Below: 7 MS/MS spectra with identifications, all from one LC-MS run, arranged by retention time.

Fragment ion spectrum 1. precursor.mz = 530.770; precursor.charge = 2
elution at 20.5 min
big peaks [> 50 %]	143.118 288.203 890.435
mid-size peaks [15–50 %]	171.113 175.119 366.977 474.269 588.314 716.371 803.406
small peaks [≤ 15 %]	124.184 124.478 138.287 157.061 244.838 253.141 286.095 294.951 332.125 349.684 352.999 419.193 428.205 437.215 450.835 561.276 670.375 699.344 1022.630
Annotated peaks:
175.119 y1
288.203 y2
474.269 y4
588.314 y5
716.371 y6
803.406 y7
890.435 y8
171.113 b2
699.344 y6-NH3
437.215 y8-NH3++
143.118 a2
What it could be: {"GLSSQNGQ[Deamidated]LR": 0.85}
Protein's organism: Homo sapiens

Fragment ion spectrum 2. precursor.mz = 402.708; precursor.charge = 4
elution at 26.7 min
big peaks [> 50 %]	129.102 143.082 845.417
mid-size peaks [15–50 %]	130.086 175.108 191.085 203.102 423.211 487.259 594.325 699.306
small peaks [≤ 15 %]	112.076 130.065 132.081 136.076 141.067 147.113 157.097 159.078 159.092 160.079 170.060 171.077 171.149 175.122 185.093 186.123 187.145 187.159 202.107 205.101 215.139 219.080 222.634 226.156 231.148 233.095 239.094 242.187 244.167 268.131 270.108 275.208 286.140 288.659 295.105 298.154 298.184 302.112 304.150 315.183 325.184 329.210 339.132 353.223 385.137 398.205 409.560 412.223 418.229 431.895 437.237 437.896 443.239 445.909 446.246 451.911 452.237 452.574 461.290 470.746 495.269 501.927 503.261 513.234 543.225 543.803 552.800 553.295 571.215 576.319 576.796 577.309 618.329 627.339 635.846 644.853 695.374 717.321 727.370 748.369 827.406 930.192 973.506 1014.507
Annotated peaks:
147.113 y1
275.208 y2
461.290 y3
231.148 y3++
576.319 y4
288.659 y4++
748.369 y6
845.417 y7
423.211 y7++
973.506 y8
487.259 y8++
543.803 y9++
594.325 y10++
644.853 y11++
695.374 y12++
219.080 b2
129.102 y1-H2O
130.086 y1-NH3
222.634 y3-NH3++
827.406 y7-H2O
635.846 y11-H2O++
191.085 a2
398.205 precursor-H2O++++
175.108 internal-TT-CO
185.093 internal-TT-H2O
187.145 internal-TI-CO
203.102 internal-TT
205.101 internal-MT-CO
215.139 internal-TI
226.156 internal-KP
233.095 internal-MT
242.187 internal-IK
270.108 internal-PGD
286.140 internal-TTT-H2O
302.112 internal-DW
304.150 internal-TTT
315.183 internal-WK
385.137 internal-PGDD
571.215 internal-PGDDW
699.306 internal-PGDDWK
159.092 immonium W
What it could be: {"SMTTTIKPGDDWKK": 0.99}
Protein's organism: Homo sapiens

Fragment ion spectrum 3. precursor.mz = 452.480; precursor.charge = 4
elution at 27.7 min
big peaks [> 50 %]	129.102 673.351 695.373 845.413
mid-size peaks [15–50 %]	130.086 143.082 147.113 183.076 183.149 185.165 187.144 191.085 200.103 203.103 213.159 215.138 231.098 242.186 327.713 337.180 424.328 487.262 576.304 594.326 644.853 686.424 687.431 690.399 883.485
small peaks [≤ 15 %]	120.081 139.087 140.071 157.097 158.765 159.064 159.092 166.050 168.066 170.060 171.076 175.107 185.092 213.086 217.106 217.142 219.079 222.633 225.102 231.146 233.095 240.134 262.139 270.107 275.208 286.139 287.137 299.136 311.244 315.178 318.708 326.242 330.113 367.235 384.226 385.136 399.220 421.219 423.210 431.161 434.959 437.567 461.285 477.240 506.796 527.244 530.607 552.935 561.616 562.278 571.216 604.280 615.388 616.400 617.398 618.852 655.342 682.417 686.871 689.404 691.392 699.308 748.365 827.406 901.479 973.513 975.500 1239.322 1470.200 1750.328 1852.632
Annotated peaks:
147.113 y1
275.208 y2
461.285 y3
231.146 y3++
576.304 y4
748.365 y6
845.413 y7
423.210 y7++
973.513 y8
487.262 y8++
594.326 y10++
644.853 y11++
695.373 y12++
200.103 b2
287.137 b3
129.102 y1-H2O
130.086 y1-NH3
222.633 y3-NH3++
827.406 y7-H2O
686.871 y12-NH3++
183.076 b2-NH3
270.107 b3-NH3
385.136 internal-PGDD
571.216 internal-PGDDW
699.308 internal-PGDDWK
159.092 immonium W
What it could be: {"AQSMTTTIKPGDDWKK": 0.99}
Protein's organism: Homo sapiens

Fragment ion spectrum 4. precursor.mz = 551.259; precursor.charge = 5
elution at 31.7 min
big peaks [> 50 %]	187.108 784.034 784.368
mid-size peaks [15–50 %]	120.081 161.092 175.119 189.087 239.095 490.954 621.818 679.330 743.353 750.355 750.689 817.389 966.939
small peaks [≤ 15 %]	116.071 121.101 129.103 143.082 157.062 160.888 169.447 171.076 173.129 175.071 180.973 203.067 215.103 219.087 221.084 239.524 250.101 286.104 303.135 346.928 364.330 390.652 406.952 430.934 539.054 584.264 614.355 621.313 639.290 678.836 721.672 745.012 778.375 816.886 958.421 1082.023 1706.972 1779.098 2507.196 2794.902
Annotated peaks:
621.313 y9++
678.836 y10++
743.353 y11++
816.886 y12++
966.939 y15++
750.355 y18+++
784.034 y19+++
189.087 b2
958.421 y15-NH3++
171.076 b2-H2O
286.104 b3-H2O
161.092 a2
120.081 immonium F
750.689 y18+++ isotope
784.368 y19+++ isotope
What it could be: {"TSDVTSTKGNEFEDYC[Carbamidomethyl]LKRELLM[Oxidation]": 0.90}
Protein's organism: Homo sapiens

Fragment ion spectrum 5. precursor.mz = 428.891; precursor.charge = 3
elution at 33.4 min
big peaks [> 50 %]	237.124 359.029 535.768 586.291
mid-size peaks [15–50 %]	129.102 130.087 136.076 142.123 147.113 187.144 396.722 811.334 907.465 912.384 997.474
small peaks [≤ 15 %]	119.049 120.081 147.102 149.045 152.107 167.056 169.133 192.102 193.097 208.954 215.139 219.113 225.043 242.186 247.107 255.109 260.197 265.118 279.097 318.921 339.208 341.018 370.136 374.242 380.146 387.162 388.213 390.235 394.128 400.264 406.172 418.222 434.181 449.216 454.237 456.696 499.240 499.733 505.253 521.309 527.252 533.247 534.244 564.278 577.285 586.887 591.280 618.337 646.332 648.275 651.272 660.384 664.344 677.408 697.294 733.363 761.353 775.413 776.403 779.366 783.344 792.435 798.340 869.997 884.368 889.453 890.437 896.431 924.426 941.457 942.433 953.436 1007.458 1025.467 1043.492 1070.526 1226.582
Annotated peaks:
147.113 y1
260.197 y2
374.242 y3
521.309 y4
677.408 y5
339.208 y5++
792.435 y6
396.722 y6++
907.465 y7
454.237 y7++
1070.526 y8
535.768 y8++
586.291 y9++
215.139 b2
1025.467 b8
129.102 y1-H2O
130.087 y1-NH3
242.186 y2-H2O
660.384 y5-NH3
775.413 y6-NH3
388.213 y6-NH3++
889.453 y7-H2O
890.437 y7-NH3
527.252 y8-NH3++
577.285 y9-H2O++
1007.458 b8-H2O
187.144 a2
997.474 a8
237.124 internal-TY-CO
247.107 internal-TY-H2O
265.118 internal-TY
279.097 internal-YD
380.146 internal-TYD
387.162 internal-DDR
394.128 internal-YDD
418.222 internal-RFN
533.247 internal-DRFN
120.081 immonium F
136.076 immonium Y
What it could be: {"ITYDDRFNLK": 0.99}
Protein's organism: Homo sapiens

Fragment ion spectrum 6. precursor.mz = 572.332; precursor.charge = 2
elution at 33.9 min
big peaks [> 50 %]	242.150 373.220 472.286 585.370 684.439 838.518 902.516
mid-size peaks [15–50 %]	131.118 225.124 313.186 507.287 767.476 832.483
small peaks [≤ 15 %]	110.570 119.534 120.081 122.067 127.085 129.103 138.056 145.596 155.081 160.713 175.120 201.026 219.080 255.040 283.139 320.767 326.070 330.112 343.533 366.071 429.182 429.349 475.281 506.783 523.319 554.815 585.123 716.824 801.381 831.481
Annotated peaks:
175.120 y1
373.220 y3
472.286 y4
585.370 y5
684.439 y6
831.481 y7
902.516 y8
242.150 b2
313.186 b3
767.476 y7-CH4SO
838.518 y8-CH4SO
506.783 y9-H2O++
225.124 b2-NH3
219.080 internal-AM[Oxidation]
What it could be: {"IQAM[Oxidation]VIVPTR": 0.99}
Protein's organism: Homo sapiens

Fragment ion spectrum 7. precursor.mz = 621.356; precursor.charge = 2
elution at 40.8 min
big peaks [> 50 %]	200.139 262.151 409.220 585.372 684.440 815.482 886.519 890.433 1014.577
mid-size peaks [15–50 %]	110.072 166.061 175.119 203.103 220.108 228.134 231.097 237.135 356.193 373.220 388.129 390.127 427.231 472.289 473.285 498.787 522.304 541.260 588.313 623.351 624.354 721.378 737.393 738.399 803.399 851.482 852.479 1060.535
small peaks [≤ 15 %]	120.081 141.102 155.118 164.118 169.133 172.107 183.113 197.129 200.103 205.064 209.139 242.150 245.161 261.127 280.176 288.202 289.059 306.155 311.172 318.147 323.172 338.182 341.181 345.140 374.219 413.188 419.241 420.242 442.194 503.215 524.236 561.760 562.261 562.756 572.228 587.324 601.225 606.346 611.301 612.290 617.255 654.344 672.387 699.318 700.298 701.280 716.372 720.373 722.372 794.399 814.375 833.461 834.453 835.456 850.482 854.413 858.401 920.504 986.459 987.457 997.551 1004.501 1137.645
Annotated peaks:
175.119 y1
373.220 y3
472.289 y4
585.372 y5
684.440 y6
815.482 y7
886.519 y8
1014.577 y9
228.134 b2
356.193 b3
427.231 b4
997.551 y9-NH3
498.787 y9-H2O++
338.182 b3-H2O
409.220 b4-H2O
851.482 b8-H2O
200.139 a2
169.133 internal-VP-CO
172.107 internal-QA-CO
197.129 internal-VP
200.103 internal-QA
242.150 internal-IQ
What it could be: {"NIQAMVIVPTR": 0.99}
Protein's organism: Homo sapiens

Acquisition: The sample was prepared from Homo sapiens. Ions fragmented via HCD.